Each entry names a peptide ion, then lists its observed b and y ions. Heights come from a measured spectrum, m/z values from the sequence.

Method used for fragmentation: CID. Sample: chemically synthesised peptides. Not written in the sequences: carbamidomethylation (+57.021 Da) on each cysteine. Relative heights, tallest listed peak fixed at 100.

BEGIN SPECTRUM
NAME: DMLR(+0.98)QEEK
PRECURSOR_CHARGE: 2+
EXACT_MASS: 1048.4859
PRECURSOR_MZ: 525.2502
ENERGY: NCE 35
247.07 | 79.0% <b2>; 259.13 | 1.0% <b4^2>; 276.16 | 19.0% <y2>; 345.67 | 1.0% <y5^2>; 360.16 | 52.0% <b3>
402.22 | 75.0% <y6^2>; 405.20 | 23.0% <y3>; 467.74 | 19.0% <y7^2>; 517.24 | 57.0% <b4>; 533.26 | 61.0% <y4>
645.30 | 8.0% <b5>; 690.34 | 95.0% <y5>; 774.35 | 18.0% <b6>; 803.43 | 100.0% <y6>; 903.39 | 28.0% <b7>
END SPECTRUM

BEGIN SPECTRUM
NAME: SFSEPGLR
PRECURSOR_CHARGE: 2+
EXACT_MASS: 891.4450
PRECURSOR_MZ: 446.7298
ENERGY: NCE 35
175.12 | 3.0% <y1>; 235.11 | 38.0% <b2>; 322.14 | 5.0% <b3>; 329.68 | 3.0% <y6^2>; 345.22 | 2.0% <y3>
403.21 | 3.0% <y7^2>; 442.28 | 26.0% <y4>; 548.24 | 2.0% <b5>; 571.32 | 8.0% <y5>; 658.35 | 100.0% <y6>
718.34 | 1.0% <b7>
END SPECTRUM

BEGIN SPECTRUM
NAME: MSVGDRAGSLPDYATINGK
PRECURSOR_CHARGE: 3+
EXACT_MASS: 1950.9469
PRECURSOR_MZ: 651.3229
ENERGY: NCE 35
219.08 | 4.0% <b2>; 318.15 | 4.0% <b3>; 375.17 | 1.0% <b4>; 383.71 | 1.0% <y7^2>; 431.26 | 7.0% <y4>
441.22 | 3.0% <y8^2>; 487.74 | 13.0% <b10^2>; 490.20 | 100.0% <b5>; 532.31 | 13.0% <y5>; 536.27 | 7.0% <b11^2>
546.29 | 9.0% <y10^2>; 589.81 | 2.0% <y11^2>; 593.78 | 12.0% <b12^2>; 603.35 | 15.0% <y6>; 618.32 | 3.0% <y12^2>
646.30 | 1.0% <b6>; 675.31 | 7.0% <b13^2>; 710.83 | 4.0% <b14^2>; 717.33 | 2.0% <b7>; 731.89 | 3.0% <y14^2>
761.35 | 4.0% <b15^2>; 766.41 | 13.0% <y7>; 774.36 | 2.0% <b8>; 789.40 | 8.0% <y15^2>; 817.90 | 47.0% <b16^2>
861.39 | 7.0% <b9>; 867.44 | 65.0% <y17^2>; 874.92 | 5.0% <b17^2>; 881.44 | 8.0% <y8>; 903.43 | 5.0% <b18^2>
910.96 | 46.0% <y18^2>; 974.47 | 67.0% <b10>; 978.49 | 53.0% <y9>; 1186.55 | 1.0% <b12>
END SPECTRUM

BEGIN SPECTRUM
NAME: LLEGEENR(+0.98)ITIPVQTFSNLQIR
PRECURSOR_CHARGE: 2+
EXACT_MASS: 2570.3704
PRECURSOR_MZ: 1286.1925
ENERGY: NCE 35
730.42 | 1.0% <y6>; 877.49 | 2.0% <y7>; 942.45 | 1.0% <b8>; 978.54 | 2.0% <y8>; 1055.54 | 3.0% <b9>
1106.60 | 6.0% <y9>; 1156.58 | 2.0% <b10>; 1269.67 | 13.0% <b11>; 1302.72 | 100.0% <y11>; 1415.80 | 5.0% <y12>
1516.85 | 15.0% <y13>; 1629.93 | 3.0% <y14>
END SPECTRUM

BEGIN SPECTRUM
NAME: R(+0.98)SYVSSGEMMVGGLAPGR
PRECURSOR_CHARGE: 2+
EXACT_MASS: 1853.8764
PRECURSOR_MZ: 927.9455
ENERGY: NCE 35
329.19 | 86.0% <y3>; 400.23 | 67.0% <y4>; 408.19 | 7.0% <b3>; 507.26 | 10.0% <b4>; 513.31 | 10.0% <y5>
559.28 | 2.0% <y11^2>; 570.34 | 24.0% <y6>; 594.29 | 1.0% <b5>; 627.36 | 100.0% <y7>; 674.82 | 1.0% <y14^2>
681.32 | 2.0% <b6>; 724.36 | 3.0% <y15^2>; 726.43 | 35.0% <y8>; 728.33 | 2.0% <b14^2>; 763.85 | 2.0% <b15^2>
805.89 | 3.0% <y16^2>; 840.89 | 4.0% <b17^2>; 849.40 | 4.0% <y17^2>; 857.47 | 24.0% <y9>; 867.38 | 5.0% <b8>
988.51 | 23.0% <y10>; 998.42 | 5.0% <b9>; 1117.55 | 7.0% <y11>; 1129.47 | 10.0% <b10>; 1174.57 | 22.0% <y12>
1228.53 | 22.0% <b11>; 1261.60 | 22.0% <y13>; 1285.56 | 6.0% <b12>; 1342.58 | 4.0% <b13>; 1348.63 | 48.0% <y14>
1447.70 | 7.0% <y15>; 1455.66 | 29.0% <b14>; 1526.70 | 52.0% <b15>; 1610.77 | 2.0% <y16>; 1623.75 | 2.0% <b16>
1680.77 | 2.0% <b17>
END SPECTRUM

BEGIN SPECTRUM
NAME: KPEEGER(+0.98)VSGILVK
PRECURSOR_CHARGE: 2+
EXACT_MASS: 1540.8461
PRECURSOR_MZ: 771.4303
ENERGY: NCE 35
226.15 | 16.0% <b2>; 246.18 | 19.0% <y2>; 355.20 | 26.0% <b3>; 358.24 | 5.0% <y7^2>; 359.27 | 37.0% <y3>
414.20 | 3.0% <b7^2>; 436.78 | 1.0% <y8^2>; 472.35 | 19.0% <y4>; 484.24 | 24.0% <b4>; 501.30 | 4.0% <y9^2>
507.25 | 2.0% <b9^2>; 529.37 | 24.0% <y5>; 535.76 | 8.0% <b10^2>; 541.26 | 11.0% <b5>; 592.30 | 17.0% <b11^2>
594.34 | 6.0% <y11^2>; 616.40 | 54.0% <y6>; 648.84 | 21.0% <b12^2>; 658.86 | 13.0% <y12^2>; 670.30 | 36.0% <b6>
698.38 | 17.0% <b13^2>; 707.38 | 100.0% <y13^2>; 715.47 | 79.0% <y7>; 827.39 | 7.0% <b7>; 872.56 | 21.0% <y8>
926.46 | 23.0% <b8>; 1001.60 | 4.0% <y9>; 1013.49 | 12.0% <b9>; 1058.62 | 53.0% <y10>; 1070.51 | 15.0% <b10>
1183.60 | 48.0% <b11>; 1187.66 | 66.0% <y11>; 1296.68 | 49.0% <b12>; 1316.71 | 45.0% <y12>; 1395.75 | 48.0% <b13>
1413.76 | 17.0% <y13>
END SPECTRUM

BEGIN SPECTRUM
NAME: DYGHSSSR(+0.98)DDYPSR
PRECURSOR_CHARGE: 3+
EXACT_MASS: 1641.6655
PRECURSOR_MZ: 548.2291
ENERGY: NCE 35
175.12 | 5.0% <y1>; 180.11 | 4.0% <y3^2>; 237.09 | 1.0% <b4^2>; 262.15 | 7.0% <y2>; 279.10 | 8.0% <b2>
319.15 | 5.0% <y5^2>; 336.12 | 2.0% <b3>; 359.20 | 100.0% <y3>; 367.64 | 2.0% <b7^2>; 376.66 | 11.0% <y6^2>
446.18 | 33.0% <b8^2>; 455.21 | 5.0% <y7^2>; 473.18 | 7.0% <b4>; 498.72 | 5.0% <y8^2>; 503.70 | 32.0% <b9^2>
522.27 | 45.0% <y4>; 542.24 | 38.0% <y9^2>; 560.21 | 3.0% <b5>; 561.21 | 18.0% <b10^2>; 585.75 | 3.0% <y10^2>
637.29 | 25.0% <y5>; 642.74 | 32.0% <b11^2>; 647.24 | 15.0% <b6>; 654.28 | 1.0% <y11^2>; 682.79 | 28.0% <y12^2>
734.27 | 9.0% <b7>; 734.78 | 6.0% <b13^2>; 752.32 | 35.0% <y6>; 891.36 | 5.0% <b8>; 1121.41 | 3.0% <b10>
END SPECTRUM

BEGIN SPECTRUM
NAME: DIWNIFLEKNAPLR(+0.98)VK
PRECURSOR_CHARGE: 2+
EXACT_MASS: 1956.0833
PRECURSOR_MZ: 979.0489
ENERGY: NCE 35
403.27 | 3.0% <y3>; 415.20 | 8.0% <b3>; 529.24 | 29.0% <b4>; 613.40 | 89.0% <y5>; 642.32 | 89.0% <b5>
658.39 | 10.0% <y11^2>; 672.85 | 5.0% <b11^2>; 684.44 | 54.0% <y6>; 721.38 | 38.0% <b12^2>; 771.95 | 74.0% <y13^2>
777.92 | 27.0% <b13^2>; 789.39 | 23.0% <b6>; 798.48 | 56.0% <y7>; 864.99 | 27.0% <y14^2>; 902.48 | 48.0% <b7>
906.00 | 10.0% <b15^2>; 921.54 | 65.0% <y15^2>; 926.58 | 66.0% <y8>; 1031.52 | 98.0% <b8>; 1055.62 | 39.0% <y9>
1168.70 | 32.0% <y10>; 1273.66 | 43.0% <b10>; 1315.77 | 47.0% <y11>; 1344.69 | 100.0% <b11>; 1428.86 | 26.0% <y12>
1542.90 | 3.0% <y13>; 1554.83 | 6.0% <b13>; 1711.92 | 14.0% <b14>
END SPECTRUM

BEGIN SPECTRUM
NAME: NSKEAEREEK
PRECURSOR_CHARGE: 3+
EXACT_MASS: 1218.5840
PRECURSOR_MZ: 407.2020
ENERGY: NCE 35
147.11 | 7.0% <y1>; 202.08 | 2.0% <b2>; 203.10 | 1.0% <y3^2>; 276.16 | 10.0% <y2>; 281.15 | 2.0% <y4^2>
330.18 | 100.0% <b3>; 345.67 | 3.0% <y5^2>; 381.19 | 11.0% <y6^2>; 445.71 | 7.0% <y7^2>; 459.22 | 2.0% <b4>
472.73 | 15.0% <b8^2>; 509.76 | 9.0% <y8^2>; 537.25 | 14.0% <b9^2>; 553.28 | 14.0% <y9^2>; 561.30 | 2.0% <y4>
END SPECTRUM

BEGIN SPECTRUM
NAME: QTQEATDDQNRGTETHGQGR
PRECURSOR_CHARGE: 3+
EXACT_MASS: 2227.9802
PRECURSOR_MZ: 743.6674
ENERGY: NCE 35
230.11 | 2.0% <b2>; 232.14 | 1.0% <y2>; 277.64 | 1.0% <y5^2>; 328.17 | 6.0% <y6^2>; 417.22 | 19.0% <y4>
471.72 | 6.0% <y9^2>; 487.21 | 3.0% <b4>; 549.77 | 6.0% <y10^2>; 554.28 | 4.0% <y5>; 558.25 | 3.0% <b5>
606.80 | 7.0% <y11^2>; 655.33 | 11.0% <y6>; 659.30 | 1.0% <b6>; 670.82 | 66.0% <y12^2>; 672.79 | 1.0% <b12^2>
723.32 | 9.0% <b13^2>; 728.34 | 54.0% <y13^2>; 774.33 | 2.0% <b7>; 784.37 | 7.0% <y7>; 785.85 | 17.0% <y14^2>
787.84 | 4.0% <b14^2>; 836.38 | 86.0% <y15^2>; 838.36 | 4.0% <b15^2>; 871.89 | 100.0% <y16^2>; 889.35 | 2.0% <b8>
906.89 | 9.0% <b16^2>; 936.41 | 49.0% <y17^2>; 942.44 | 2.0% <y9>; 1000.44 | 46.0% <y18^2>; 1017.41 | 1.0% <b9>
1027.94 | 7.0% <b19^2>
END SPECTRUM

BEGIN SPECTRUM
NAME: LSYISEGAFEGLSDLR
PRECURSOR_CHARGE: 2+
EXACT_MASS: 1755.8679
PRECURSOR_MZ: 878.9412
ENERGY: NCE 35
288.20 | 19.0% <y2>; 364.19 | 12.0% <b3>; 403.23 | 10.0% <y3>; 477.27 | 10.0% <b4>; 490.26 | 38.0% <y4>
564.30 | 3.0% <b5>; 603.35 | 12.0% <y5>; 640.81 | 3.0% <y12^2>; 660.37 | 74.0% <y6>; 693.35 | 10.0% <b6>
697.35 | 5.0% <y13^2>; 750.37 | 6.0% <b7>; 778.88 | 26.0% <y14^2>; 789.41 | 54.0% <y7>; 821.40 | 17.0% <b8>
822.40 | 5.0% <y15^2>; 936.48 | 81.0% <y8>; 968.47 | 16.0% <b9>; 1007.52 | 25.0% <y9>; 1064.54 | 86.0% <y10>
1097.52 | 27.0% <b10>; 1154.54 | 11.0% <b11>; 1193.58 | 29.0% <y11>; 1267.62 | 26.0% <b12>; 1280.61 | 100.0% <y12>
1354.65 | 8.0% <b13>; 1393.70 | 13.0% <y13>; 1469.68 | 11.0% <b14>; 1556.76 | 1.0% <y14>; 1582.76 | 5.0% <b15>
END SPECTRUM